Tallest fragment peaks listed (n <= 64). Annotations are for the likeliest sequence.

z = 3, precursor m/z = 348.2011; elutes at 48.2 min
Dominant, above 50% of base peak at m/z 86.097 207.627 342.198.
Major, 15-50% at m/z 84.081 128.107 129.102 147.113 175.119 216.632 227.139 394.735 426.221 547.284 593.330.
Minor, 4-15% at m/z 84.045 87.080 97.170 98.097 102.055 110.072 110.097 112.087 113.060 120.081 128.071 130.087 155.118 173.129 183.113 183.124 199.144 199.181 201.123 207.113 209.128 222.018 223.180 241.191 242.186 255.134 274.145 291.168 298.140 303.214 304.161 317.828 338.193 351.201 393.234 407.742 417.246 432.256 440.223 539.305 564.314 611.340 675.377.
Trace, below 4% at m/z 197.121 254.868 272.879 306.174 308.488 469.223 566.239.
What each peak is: 207.627 (y3-H2O++); 86.097 (imm. L/I); 342.198 (p-H2O+++); 227.139 (a2); 129.102 (y1-H2O); 216.632 (y3++); 147.113 (y1); 394.735 (y6++); 84.081 (imm. K-NH3); 593.330 (b5-H2O); 255.134 (b2); 84.045 (imm. E-H2O); 303.214 (y2); 98.097 (a1); 102.055 (imm. E); 338.193 (y5++); 112.087 (imm. R-NH3); 130.087 (y1-NH3); 611.340 (b5); 432.256 (y3); 675.377 (y5); 306.174 (b5++)
Top candidate: (+26)-VELDKERK
Assignment confidence: uncertain
Other contenders: (+26)-VELKDERK - uncertain
The order of two neighbouring residues is in doubt.
Neutral mass: 1041.581 Da

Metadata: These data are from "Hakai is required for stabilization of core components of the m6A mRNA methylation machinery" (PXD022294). Organism: Drosophila melanogaster. Conditions of this sample: strain: S2R+; material: cells; genotype: control knockdown (lacZ dsRNA). The proteins had been digested by trypsin. Precursors were fragmented using HCD; instrument: Q Exactive Plus.